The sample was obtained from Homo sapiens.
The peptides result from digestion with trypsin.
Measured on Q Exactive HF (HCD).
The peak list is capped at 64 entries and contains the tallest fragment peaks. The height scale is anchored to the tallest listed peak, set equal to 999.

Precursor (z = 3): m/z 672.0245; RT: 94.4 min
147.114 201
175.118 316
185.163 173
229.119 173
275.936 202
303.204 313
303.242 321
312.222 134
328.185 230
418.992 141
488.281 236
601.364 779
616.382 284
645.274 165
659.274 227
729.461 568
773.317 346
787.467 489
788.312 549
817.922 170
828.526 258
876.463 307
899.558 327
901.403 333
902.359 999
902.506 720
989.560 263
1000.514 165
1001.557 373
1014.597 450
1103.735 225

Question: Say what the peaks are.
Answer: 147.114 -> y1; 616.382 -> y5; 729.461 -> y6; 828.526 -> y7; 899.558 -> y8; 1014.597 -> y9; 659.274 -> b6; 788.312 -> b7; 901.403 -> b8; 328.185 -> internal LVD

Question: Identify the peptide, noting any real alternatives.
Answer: HYTEGAELVDAVLDVVRK 99%

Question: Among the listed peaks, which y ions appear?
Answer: y1, y5, y6, y7, y8 and y9.

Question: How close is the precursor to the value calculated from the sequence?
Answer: The m/z should be 672.0250 in theory, so the error is -0.7 ppm.

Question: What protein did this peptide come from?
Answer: Tubulin beta-4A chain (TUBB4A, P04350), residues 105 to 122; the same sequence is also encoded elsewhere (other genes: 1).